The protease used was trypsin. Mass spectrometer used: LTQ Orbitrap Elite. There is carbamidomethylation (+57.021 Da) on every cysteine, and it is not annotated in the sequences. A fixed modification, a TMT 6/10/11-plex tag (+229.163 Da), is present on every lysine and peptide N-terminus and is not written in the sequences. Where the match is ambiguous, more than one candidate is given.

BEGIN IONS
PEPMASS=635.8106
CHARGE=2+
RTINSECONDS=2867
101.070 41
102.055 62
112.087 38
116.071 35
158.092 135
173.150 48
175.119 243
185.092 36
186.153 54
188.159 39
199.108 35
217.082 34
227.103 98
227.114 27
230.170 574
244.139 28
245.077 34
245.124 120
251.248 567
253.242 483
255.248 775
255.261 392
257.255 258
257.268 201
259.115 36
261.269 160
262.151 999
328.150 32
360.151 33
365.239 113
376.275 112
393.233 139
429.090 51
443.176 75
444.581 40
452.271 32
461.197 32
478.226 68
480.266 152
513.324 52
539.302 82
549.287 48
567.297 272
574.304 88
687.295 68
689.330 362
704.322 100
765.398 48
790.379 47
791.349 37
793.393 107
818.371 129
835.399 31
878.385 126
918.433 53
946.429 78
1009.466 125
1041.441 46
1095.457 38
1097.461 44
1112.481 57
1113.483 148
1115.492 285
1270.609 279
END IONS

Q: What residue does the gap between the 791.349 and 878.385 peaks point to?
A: Between the peaks lies a gap of 87.036, matching serine (S), for which the residue mass is 87.032.

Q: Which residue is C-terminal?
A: R = arginine.

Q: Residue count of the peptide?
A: Its length is 9 residues.

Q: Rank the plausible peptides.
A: YSSPETDSR, probability 99%

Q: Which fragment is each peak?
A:
ion	m/z
y2+	262.15
cleaved tag	230.17
p+	1270.61
b3+	567.30
y1+	175.12
b2+	480.27
b1+	393.23
y1-NH3+	158.09
y8+	878.39
b7+	1009.47
y2-NH3+	245.12
a1+	365.24
b5+	793.39
y6+	704.32
a3+	539.30
int(PETD)	443.18
y4+	478.23
y6-NH3+	687.30
immonium E	102.06
a5+	765.40
b3-H2O+	549.29
immonium R-NH3	112.09
y7+	791.35
y3-NH3+	360.15
a2+	452.27
y4-NH3+	461.20
int(PET)	328.15
y2-H2O+	244.14

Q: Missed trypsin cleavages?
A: Zero.

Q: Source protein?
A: carnitine O-palmitoyltransferase (A0A3Q2D2D2), residues 738 to 746.